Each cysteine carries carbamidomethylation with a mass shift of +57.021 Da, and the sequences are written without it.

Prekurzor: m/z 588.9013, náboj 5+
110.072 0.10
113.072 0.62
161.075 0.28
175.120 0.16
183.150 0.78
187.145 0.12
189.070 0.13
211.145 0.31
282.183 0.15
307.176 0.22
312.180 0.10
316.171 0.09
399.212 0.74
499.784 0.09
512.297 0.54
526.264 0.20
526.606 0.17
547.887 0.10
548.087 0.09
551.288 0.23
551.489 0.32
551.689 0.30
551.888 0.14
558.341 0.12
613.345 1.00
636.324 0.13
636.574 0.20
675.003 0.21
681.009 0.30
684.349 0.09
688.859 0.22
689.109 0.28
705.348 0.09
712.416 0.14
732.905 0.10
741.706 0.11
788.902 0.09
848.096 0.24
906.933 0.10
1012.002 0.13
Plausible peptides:
  GMPIAMLLHTDGAHERPGGDATVTISHR (prob. 0.90)
Modifications: none
Error: +7.0 ppm
Intensity explained: 52%
Source protein: Bifunctional methylenetetrahydrofolate dehydrogenase/cyclohydrolase, mitochondrial (MTHFD2, P13995)
Location: 206-233
Taxon: Homo sapiens
Order not shown by the fragments: G1-M2, P3-I4, A5-L8, H9-T22
Fragment ions:
* 110.072 = imm. H
* 161.075 = a2
* 175.120 = y1
* 189.070 = b2
* 282.183 = int. PIA
* 307.176 = y5++
* 312.180 = y2
* 316.171 = int. IAM
* 399.212 = b4
* 512.297 = y4
* 551.288 = y26^5
* 551.489 = y26^5 isotope
* 551.689 = y26^5 2nd isotope
* 551.888 = y26^5 3rd isotope
* 613.345 = y5
* 705.348 = y20+++
* 712.416 = y6
* 848.096 = b25+++

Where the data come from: Organism(s): Homo sapiens. Ions fragmented via HCD.